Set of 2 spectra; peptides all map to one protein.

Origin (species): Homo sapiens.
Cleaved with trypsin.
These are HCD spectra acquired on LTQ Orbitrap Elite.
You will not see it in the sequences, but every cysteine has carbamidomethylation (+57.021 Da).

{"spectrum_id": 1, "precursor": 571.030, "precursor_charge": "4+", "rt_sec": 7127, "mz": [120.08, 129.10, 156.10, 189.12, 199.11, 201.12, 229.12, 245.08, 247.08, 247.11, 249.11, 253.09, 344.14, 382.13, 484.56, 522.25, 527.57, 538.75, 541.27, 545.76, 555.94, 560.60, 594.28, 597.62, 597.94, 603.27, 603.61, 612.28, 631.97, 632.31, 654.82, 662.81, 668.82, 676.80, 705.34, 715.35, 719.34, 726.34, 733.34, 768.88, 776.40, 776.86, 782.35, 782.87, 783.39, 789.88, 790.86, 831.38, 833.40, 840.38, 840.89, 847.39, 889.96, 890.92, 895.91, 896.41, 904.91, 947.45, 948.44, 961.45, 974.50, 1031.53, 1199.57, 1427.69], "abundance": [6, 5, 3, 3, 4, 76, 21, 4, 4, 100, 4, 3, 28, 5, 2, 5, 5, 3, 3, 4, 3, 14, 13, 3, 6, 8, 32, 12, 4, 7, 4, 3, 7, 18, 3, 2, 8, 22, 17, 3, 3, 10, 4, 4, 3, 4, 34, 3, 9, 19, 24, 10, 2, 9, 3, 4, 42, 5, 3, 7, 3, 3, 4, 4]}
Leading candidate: DLDIFDRVGHSTAHDEIIPM (99%)
Fragment annotation:
y2: 247.11
b2: 229.12
b3: 344.14
b8: 974.50
b9: 1031.53
b13: 1427.69
b14++: 782.87
b14+++: 522.25
b15++: 840.38
b15+++: 560.60
b16++: 904.91
b16+++: 603.61
b17++: 961.45
b13-H2O++: 705.34
b15-H2O++: 831.38
b16-H2O++: 895.91
b16-NH3++: 896.41
a2: 201.12
int(DE): 245.08
int(HD): 253.09
int(HDE): 382.13
imm(F): 120.08

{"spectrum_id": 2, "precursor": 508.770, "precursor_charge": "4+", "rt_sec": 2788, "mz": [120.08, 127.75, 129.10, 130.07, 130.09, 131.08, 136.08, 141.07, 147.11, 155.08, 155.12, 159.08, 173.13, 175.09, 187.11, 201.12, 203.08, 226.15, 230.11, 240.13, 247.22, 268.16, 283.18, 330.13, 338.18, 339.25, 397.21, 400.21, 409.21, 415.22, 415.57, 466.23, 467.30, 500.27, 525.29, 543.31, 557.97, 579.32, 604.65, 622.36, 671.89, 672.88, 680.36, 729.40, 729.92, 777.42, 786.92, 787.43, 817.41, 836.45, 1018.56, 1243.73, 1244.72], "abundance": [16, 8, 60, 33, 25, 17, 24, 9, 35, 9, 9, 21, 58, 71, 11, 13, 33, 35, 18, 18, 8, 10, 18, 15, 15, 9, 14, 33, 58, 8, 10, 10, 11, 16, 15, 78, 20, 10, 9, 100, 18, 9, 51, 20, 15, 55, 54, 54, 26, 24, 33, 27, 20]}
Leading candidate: MAGTVDDVPKLQPHPGLEK (99%)
Fragment annotation:
y1: 147.11
y5: 543.31
y6: 680.36
y7: 777.42
y9: 1018.56
y11: 1243.73
y11++: 622.36
y12++: 671.89
y13++: 729.40
y14++: 786.92
y15++: 836.45
y15+++: 557.97
b2: 203.08
y1-H2O: 129.10
y1-NH3: 130.09
y2-NH3++: 130.07
a2: 175.09
int(GT-CO): 131.08
int(GT-H2O): 141.07
int(PG): 155.08
int(GT): 159.08
int(TV-CO): 173.13
int(TV): 201.12
int(PK): 226.15
int(AGT): 230.11
int(PGL): 268.16
int(VDD): 330.13
int(PGLE): 397.21

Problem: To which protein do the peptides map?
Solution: Malectin (MLEC, Q14165).

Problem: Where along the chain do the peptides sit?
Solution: DLDIFDRVGHSTAHDEIIPM (152-171), MAGTVDDVPKLQPHPGLEK (211-229).

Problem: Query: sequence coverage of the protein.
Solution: 39 of 292 residues, which is 13%.